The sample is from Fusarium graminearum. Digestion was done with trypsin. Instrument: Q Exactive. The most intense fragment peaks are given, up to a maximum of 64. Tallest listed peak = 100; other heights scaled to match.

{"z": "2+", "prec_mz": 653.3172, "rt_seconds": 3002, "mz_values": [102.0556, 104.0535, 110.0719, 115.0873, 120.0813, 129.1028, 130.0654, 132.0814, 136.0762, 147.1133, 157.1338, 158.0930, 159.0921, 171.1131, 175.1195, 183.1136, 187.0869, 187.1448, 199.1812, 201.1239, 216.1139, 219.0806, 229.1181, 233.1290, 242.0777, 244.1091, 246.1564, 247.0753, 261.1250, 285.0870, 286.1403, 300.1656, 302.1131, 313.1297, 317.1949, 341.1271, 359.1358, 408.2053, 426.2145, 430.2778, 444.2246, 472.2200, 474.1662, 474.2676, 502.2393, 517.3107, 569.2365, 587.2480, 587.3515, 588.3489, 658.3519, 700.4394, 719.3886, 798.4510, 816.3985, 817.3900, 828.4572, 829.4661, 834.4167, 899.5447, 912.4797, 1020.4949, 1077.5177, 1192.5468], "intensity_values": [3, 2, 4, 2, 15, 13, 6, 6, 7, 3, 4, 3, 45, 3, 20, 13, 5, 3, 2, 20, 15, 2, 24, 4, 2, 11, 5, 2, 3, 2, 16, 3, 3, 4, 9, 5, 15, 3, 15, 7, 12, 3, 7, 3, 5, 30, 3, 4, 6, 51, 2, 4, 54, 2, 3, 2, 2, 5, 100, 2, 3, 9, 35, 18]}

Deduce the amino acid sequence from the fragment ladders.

With m/z 653.3172 and charge 2+, the precursor has a neutral mass of 1304.620 Da.

The y-ion series, read from the C-terminus, with a start of 19.018 (water plus a proton):
y1 175.1195: +156.1017 = R
y2 246.1564: +71.0369 = A
y3 317.1949: +71.0385 = A
y4 430.2778: +113.0829 = L/I
y5 517.3107: +87.0329 = S
y6 588.3489: +71.0382 = A
y7 719.3886: +131.0397 = M
y8 834.4167: +115.0281 = D
y9 1020.4949: +186.0782 = W
y10 1077.5177: +57.0228 = G
y11 1192.5468: +115.0291 = D
The gap from the last y ion to the whole peptide (MH+) is 113.08, which corresponds to L/I

Stepping through the b ions from the N-terminus, beginning from a proton (1.007):
b2 229.1181: +228.1108 = a gap consistent with D + L/I, or E + V, or M + P
b3 286.1403: +57.0222 = G
b4 472.2200: +186.0797 = W
b5 587.2480: +115.0280 = D

The matching sequence is LDGWDMASLAAR, which has a calculated mass of 1304.618 Da. These steps cannot tell L from I.

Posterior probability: 0.99
Peak labels: immonium M 104.0535, y1-NH3 158.0930, immonium W 159.0921, y1 175.1195, a2 201.1239, GW-CO internal 216.1139, DM-CO internal 219.0806, b2 229.1181, GW internal 244.1091, y2 246.1564, DM internal 247.0753, b3 286.1403, y3-NH3 300.1656, WD internal 302.1131, y3 317.1949, DGW internal 359.1358, y4 430.2778, a4 444.2246, b4 472.2200, DGWD internal 474.1662, y9-NH3(2+) 502.2393, y5 517.3107, b5-H2O 569.2365, b5 587.2480, y6 588.3489, y7 719.3886, y8-H2O 816.3985, y8-NH3 817.3900, y8 834.4167, y9 1020.4949, y10 1077.5177, y11 1192.5468
Likely co-fragmented peptide: RIEVIADDESEIIEAVR [z=3] - y4 474.2676, y5 587.3515, y6 700.4394, b8 912.4797